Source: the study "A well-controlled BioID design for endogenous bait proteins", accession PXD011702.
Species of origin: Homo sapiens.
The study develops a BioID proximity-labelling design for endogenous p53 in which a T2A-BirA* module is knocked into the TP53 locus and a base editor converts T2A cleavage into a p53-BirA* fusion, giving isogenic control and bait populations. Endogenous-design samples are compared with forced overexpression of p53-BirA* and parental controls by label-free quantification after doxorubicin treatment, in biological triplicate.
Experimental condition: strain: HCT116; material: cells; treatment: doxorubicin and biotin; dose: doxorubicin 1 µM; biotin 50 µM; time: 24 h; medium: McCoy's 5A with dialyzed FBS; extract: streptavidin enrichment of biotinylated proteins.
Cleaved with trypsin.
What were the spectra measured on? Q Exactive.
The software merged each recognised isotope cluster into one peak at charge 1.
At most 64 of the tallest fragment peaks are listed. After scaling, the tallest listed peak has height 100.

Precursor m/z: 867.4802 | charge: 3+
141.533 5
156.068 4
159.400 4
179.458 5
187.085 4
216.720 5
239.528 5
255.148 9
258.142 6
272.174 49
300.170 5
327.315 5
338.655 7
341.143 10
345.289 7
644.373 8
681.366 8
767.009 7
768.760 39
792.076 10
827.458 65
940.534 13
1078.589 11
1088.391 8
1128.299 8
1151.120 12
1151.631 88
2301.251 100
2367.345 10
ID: WLPAGDALLQMITIHLPSPVTAQK [60%]
Annotated peaks:
  827.458 y8
  940.534 y9 +L
  2301.251 y22
  1151.120 y22++
  300.170 b2 +WL
  258.142 y2-NH3
  272.174 a2
  341.143 int(PAGD)